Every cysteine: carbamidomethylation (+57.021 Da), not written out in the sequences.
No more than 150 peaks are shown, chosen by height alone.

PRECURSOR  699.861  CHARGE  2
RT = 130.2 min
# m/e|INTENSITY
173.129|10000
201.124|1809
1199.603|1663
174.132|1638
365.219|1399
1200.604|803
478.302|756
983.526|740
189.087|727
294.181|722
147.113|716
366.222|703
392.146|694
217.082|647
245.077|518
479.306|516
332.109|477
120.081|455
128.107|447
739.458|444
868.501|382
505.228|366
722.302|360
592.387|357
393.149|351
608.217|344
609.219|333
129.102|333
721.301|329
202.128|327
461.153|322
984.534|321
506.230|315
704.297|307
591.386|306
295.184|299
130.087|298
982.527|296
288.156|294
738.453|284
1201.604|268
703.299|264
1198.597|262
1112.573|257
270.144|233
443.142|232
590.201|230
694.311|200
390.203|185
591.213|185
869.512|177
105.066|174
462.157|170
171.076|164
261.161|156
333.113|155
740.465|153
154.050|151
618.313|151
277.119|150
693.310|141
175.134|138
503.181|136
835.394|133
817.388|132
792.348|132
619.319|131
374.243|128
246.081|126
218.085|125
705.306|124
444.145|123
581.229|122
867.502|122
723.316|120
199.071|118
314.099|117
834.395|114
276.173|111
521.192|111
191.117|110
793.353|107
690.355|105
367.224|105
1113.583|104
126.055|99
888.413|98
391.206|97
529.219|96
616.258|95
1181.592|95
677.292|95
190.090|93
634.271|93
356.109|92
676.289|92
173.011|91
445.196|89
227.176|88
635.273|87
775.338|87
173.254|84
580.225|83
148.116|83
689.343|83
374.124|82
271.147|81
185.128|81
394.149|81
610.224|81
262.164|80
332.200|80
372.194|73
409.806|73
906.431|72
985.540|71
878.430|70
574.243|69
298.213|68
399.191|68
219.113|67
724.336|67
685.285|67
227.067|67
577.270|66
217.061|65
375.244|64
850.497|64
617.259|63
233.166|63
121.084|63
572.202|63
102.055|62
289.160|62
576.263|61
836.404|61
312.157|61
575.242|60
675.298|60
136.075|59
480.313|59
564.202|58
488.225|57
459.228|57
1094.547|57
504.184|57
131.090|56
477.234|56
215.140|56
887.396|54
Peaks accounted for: 147.113 -> y1; 294.181 -> y2; 365.219 -> y3; 478.302 -> y4; 591.386 -> y5; 738.453 -> y6; 867.502 -> y7; 982.527 -> y8; 1198.597 -> y10; 201.124 -> b2; 288.156 -> b3; 129.102 -> y1-H2O; 130.087 -> y1-NH3; 276.173 -> y2-H2O; 1094.547 -> y9-NH3; 270.144 -> b3-H2O; 399.191 -> b4-H2O; 173.129 -> a2; 185.128 -> IA internal; 189.087 -> SE-CO internal; 191.117 -> AF-CO internal; 199.071 -> SE-H2O internal; 217.082 -> SE internal; 219.113 -> AF internal; 227.067 -> ED-H2O internal; 227.176 -> LI internal; 233.166 -> FL-CO internal; 245.077 -> ED internal; 261.161 -> FL internal; 277.119 -> EF internal; 298.213 -> LIA internal; 314.099 -> SED-H2O internal; 332.109 -> SED internal; 332.200 -> IAF internal; 372.194 -> EFL-H2O internal; 374.243 -> FLI internal; 390.203 -> EFL internal; 392.146 -> DEF internal; 445.196 -> ISED internal; 461.153 -> SEDE internal; 505.228 -> DEFL internal; 521.192 -> EDEF internal; 102.055 -> E immonium; 120.081 -> F immonium; 121.084 -> F immonium iso1; 131.090 -> y1-NH3 iso1; 148.116 -> y1 iso1; 174.132 -> a2 iso1; 175.134 -> a2 iso2; 190.090 -> SE-CO internal iso1; 202.128 -> b2 iso1; 218.085 -> SE internal iso1; 246.081 -> ED internal iso1; 271.147 -> b3-H2O iso1; 289.160 -> b3 iso1; 295.184 -> y2 iso1; 333.113 -> SED internal iso1; 366.222 -> y3 iso1; 367.224 -> y3 iso2; 375.244 -> FLI internal iso1; 391.206 -> EFL internal iso1; 393.149 -> DEF internal iso1; 394.149 -> DEF internal iso2; 462.157 -> SEDE internal iso1
Proposed peptide: SISEDEFLIAFK, probability 99%
PTMs: none | Molecular formula: C65H99N13O21 | Monoisotopic mass: 1397.7078 Da | Bonds covered: 10 of 11 | Neutral mass: 1397.707 Da

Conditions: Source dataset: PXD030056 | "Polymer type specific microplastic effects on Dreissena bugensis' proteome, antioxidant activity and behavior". Taxonomy: Dreissena rostriformis bugensis. Sample conditions: material: digestive gland. Enzyme used for proteolysis: trypsin. The instrument used was Q Exactive HF-X.